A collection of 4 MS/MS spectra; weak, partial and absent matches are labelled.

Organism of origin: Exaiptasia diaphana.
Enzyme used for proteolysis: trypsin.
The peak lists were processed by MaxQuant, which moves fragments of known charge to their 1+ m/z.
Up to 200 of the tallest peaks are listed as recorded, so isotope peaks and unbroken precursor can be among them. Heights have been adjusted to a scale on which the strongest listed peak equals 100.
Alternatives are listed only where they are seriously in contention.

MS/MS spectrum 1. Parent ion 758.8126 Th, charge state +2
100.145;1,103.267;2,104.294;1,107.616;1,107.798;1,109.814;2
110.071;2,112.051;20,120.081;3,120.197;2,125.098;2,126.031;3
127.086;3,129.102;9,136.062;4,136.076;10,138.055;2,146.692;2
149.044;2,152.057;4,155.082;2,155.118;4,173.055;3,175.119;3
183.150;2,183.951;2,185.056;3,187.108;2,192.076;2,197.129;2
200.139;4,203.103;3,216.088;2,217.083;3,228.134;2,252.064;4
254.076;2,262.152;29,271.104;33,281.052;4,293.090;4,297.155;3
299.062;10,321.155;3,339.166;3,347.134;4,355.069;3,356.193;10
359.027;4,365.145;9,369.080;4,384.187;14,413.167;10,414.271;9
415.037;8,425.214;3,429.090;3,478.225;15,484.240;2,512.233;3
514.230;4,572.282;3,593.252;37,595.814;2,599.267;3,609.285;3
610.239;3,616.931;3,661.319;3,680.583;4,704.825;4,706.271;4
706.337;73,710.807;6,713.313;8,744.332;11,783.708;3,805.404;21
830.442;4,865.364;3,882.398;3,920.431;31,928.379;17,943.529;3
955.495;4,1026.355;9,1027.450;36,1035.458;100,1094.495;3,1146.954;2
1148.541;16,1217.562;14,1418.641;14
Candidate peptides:
1. SNS[Phospho]IDDVIDTDSR (98%)
Chemical formula: C56H94N17O30P
Calculated mass: 1515.6090 Da
Peak assignments:
ion	m/z
y1	175.119
y2	262.152
y4	478.225
y5	593.252
y6	706.337
y7	805.404
y8	920.431
y9	1035.458
y10	1148.541
b3	369.080
y11-H3PO4	1217.562
y11-H3PO4++	609.285
b2-NH3	185.056
b3-H3PO4	271.104
b4-H3PO4	384.187
b7-H3PO4	713.313
internal DT	217.083

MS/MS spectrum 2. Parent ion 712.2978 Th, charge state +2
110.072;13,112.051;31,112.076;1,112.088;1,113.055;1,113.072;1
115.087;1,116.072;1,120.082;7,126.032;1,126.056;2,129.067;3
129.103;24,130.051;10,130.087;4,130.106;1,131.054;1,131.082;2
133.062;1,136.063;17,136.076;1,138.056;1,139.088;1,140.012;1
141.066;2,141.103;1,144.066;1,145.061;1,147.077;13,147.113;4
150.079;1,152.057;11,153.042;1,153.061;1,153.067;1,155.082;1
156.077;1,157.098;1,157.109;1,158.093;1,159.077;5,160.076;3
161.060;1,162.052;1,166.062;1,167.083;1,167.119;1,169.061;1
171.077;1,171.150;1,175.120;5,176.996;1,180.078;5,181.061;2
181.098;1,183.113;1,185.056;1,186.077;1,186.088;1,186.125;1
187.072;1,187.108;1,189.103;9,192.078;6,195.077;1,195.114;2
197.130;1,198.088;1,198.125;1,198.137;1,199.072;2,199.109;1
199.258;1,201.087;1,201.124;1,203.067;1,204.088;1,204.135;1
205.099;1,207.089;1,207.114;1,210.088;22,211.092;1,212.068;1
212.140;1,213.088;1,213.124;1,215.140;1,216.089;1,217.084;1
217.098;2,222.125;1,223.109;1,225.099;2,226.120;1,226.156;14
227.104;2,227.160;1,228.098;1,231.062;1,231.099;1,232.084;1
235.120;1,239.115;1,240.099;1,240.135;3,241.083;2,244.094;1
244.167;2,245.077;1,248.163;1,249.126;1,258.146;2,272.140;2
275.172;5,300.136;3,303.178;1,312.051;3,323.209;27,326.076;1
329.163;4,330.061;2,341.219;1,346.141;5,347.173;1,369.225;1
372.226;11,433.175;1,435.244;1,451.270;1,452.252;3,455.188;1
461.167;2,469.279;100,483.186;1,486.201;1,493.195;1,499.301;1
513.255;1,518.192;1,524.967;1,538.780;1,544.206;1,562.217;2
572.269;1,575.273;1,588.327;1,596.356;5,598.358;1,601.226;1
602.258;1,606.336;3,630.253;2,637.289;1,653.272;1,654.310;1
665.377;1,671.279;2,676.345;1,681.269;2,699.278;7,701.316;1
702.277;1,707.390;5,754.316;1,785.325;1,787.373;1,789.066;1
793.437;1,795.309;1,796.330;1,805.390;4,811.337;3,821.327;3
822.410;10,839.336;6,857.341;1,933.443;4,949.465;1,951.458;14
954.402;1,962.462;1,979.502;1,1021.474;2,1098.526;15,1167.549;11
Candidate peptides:
1. GTS[Phospho]FEDTHPPKQ (95%)
Chemical formula: C58H87N16O24P
Calculated mass: 1422.5817 Da
Peak assignments:
ion	m/z
y1	147.077
y2	275.172
y3	372.226
y4	469.279
y5	606.336
y6	707.390
y7	822.410
y8	951.458
y9	1098.526
b2	159.077
b3	326.076
y1-H2O	129.067
y1-NH3	130.051
y2-NH3	258.146
y4-H2O	451.270
y4-NH3	452.252
y7-NH3	805.390
y8-H2O	933.443
y10-H3PO4	1167.549
b2-H2O	141.066
b3-H3PO4	228.098
b8-H3PO4	857.341
b9-H3PO4	954.402
a2	131.082
internal PP-CO	167.119
internal PP	195.114
internal DT-H2O	199.072
internal DT	217.084
internal PK	226.156
internal HP	235.120
internal TH	239.115
internal ED	245.077
internal PPK	323.209
internal EDTH	483.186
internal FEDT	493.195
imm H	110.072
imm F	120.082
y1-NH3 isotope	131.054
internal PK isotope	227.160

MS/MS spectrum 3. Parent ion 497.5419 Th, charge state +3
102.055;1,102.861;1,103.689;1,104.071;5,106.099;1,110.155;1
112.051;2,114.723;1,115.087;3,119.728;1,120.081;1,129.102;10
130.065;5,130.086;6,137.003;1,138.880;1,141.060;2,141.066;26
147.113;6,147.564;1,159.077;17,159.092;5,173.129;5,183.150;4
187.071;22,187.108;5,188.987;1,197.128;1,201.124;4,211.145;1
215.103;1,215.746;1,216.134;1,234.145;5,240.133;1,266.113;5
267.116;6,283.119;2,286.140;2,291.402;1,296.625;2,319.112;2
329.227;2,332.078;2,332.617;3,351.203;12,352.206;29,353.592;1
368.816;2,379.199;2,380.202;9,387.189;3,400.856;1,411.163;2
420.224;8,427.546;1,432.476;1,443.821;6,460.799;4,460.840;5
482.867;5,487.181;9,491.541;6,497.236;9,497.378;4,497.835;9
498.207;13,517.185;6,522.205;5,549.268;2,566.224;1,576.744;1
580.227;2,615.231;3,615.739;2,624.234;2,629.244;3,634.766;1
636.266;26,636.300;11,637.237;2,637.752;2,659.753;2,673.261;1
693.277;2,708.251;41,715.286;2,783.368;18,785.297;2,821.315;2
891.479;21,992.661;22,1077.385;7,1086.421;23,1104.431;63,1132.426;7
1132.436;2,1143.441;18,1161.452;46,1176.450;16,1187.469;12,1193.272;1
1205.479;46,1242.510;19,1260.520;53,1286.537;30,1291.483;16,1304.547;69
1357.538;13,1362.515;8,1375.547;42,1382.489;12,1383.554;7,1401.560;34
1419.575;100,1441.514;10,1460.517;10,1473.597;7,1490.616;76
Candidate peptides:
1. ADKVS[Phospho]HS[Phospho]C[Carbamidomethyl]LVSK (25%)
Peak assignments:
ion	m/z
y1	147.113
y2	234.145
y8	1077.385
y9	1176.450
y10	1304.547
y11	1419.575
b2	187.071
b10++	629.244
y1-H2O	129.102
y1-NH3	130.086
y2-H2O	216.134
y10-H2O	1286.537
y11-H2O	1401.560
a2	159.077
parent-H2O+++	491.541
parent	1490.616

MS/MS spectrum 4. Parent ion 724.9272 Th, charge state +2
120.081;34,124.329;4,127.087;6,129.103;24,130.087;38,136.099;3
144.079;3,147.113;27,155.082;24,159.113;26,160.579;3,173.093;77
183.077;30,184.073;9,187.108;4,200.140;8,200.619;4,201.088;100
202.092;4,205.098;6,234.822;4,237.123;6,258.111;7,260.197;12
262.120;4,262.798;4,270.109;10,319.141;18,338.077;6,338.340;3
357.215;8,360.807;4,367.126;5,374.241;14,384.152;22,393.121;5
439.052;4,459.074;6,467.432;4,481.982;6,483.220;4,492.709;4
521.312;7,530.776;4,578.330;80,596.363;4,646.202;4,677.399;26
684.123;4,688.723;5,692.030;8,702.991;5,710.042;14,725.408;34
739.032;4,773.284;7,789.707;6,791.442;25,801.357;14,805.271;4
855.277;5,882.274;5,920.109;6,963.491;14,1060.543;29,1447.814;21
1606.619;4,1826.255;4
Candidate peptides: unidentified